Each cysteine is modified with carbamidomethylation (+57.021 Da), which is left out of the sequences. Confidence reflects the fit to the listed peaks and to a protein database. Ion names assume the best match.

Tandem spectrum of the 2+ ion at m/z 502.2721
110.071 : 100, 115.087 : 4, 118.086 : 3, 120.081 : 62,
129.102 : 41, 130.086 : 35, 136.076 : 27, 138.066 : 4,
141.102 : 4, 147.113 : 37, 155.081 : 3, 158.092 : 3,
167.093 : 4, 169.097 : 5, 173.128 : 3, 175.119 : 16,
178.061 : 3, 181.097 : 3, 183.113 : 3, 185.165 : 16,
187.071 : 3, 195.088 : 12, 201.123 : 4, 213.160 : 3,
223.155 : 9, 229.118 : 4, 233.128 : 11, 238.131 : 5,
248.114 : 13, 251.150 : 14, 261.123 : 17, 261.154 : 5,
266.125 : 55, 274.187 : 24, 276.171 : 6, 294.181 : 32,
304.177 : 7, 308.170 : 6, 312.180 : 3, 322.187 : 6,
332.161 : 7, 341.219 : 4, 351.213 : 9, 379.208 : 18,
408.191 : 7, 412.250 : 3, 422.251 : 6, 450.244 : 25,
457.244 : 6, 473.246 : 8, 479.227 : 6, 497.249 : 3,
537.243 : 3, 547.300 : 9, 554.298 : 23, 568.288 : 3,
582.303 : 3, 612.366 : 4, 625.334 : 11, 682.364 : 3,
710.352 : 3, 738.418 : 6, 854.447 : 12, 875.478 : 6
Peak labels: 147.113 y1, 294.181 y2, 457.244 y3, 554.298 y4, 625.334 y5, 738.418 y6, 875.478 y7, 266.125 b3, 379.208 b4, 450.244 b5, 547.300 b6, 129.102 y1-H2O, 130.086 y1-NH3, 276.171 y2-H2O, 248.114 b3-H2O, 238.131 a3, 351.213 a4, 422.251 a5, 141.102 internal-AP-CO, 167.093 internal-GH-CO, 169.097 internal-AP, 195.088 internal-GH, 223.155 internal-HL-CO, 233.128 internal-PY-CO, 251.150 internal-HL, 261.123 internal-PY, 308.170 internal-GHL, 322.187 internal-HLA, 332.161 internal-APY, 408.191 internal-PYF, 479.227 internal-APYF, 110.071 imm H, 120.081 imm F, 136.076 imm Y
Assignment: AGHLAPYFK (99%)
Modified residues: none
Formula: C49H70N12O11
Calculated monoisotopic mass: 1002.5287 Da
Backbone bonds with an ion: 7 of 8
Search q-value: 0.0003
Order taken from the database: A1-G2

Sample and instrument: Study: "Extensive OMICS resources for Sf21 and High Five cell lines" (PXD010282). Species in the dataset: Spodoptera frugiperda and Trichoplusia ni. Experimental condition: strain: Sf21; material: cells; extract: tryptic peptides, high pH reversed-phase prefractionated; method: MaxQuant Andromeda peak list, HCD FTMS. The proteins had been digested by trypsin. These are deconvoluted peaks, so an ion of higher charge, the precursor included, can appear at its 1+ m/z.